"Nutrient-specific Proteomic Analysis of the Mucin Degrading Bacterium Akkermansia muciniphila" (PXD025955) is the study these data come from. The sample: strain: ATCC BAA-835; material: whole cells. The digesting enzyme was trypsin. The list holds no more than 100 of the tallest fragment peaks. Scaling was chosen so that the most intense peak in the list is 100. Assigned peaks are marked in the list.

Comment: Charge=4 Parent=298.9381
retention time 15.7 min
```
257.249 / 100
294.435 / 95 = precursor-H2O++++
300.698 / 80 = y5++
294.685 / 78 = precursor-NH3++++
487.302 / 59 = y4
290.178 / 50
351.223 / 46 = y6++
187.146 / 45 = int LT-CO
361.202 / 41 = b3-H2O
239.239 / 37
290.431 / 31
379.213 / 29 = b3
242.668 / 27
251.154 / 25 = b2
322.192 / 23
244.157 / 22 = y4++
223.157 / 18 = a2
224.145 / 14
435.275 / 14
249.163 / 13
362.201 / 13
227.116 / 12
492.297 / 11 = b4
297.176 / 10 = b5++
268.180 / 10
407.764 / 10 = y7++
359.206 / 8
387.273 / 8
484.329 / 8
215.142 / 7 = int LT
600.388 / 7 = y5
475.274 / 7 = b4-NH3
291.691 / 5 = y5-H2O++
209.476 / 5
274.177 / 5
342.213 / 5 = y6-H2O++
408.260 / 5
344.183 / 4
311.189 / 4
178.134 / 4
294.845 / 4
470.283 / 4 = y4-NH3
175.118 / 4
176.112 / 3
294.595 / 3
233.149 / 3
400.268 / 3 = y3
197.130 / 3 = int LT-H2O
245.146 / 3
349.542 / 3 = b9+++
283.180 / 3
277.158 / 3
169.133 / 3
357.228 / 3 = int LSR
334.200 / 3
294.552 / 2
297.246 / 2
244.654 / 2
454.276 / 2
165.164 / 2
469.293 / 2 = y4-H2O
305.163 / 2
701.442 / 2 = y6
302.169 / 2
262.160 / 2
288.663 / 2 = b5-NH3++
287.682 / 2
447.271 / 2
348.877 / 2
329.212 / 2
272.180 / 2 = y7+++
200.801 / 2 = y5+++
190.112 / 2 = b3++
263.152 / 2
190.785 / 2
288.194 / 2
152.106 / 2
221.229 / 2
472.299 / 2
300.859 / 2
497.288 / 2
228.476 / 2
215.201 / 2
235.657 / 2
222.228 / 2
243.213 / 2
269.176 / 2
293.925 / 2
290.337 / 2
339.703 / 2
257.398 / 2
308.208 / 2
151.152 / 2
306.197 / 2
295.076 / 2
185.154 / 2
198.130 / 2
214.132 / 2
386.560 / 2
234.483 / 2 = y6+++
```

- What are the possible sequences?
  HIQLTLSRPK
P(correct): 90%

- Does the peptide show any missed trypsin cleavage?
  The peptide contains none.

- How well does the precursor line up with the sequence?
  Referenced to the computed m/z of 298.9345, the error is +12.1 ppm.

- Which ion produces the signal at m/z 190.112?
  m/z 190.112: b3++, the first 3 residues (HIQ), charge 2+.

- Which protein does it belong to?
  Chaperone protein DnaK (dnaK, B2UKV6), residues 292 to 301.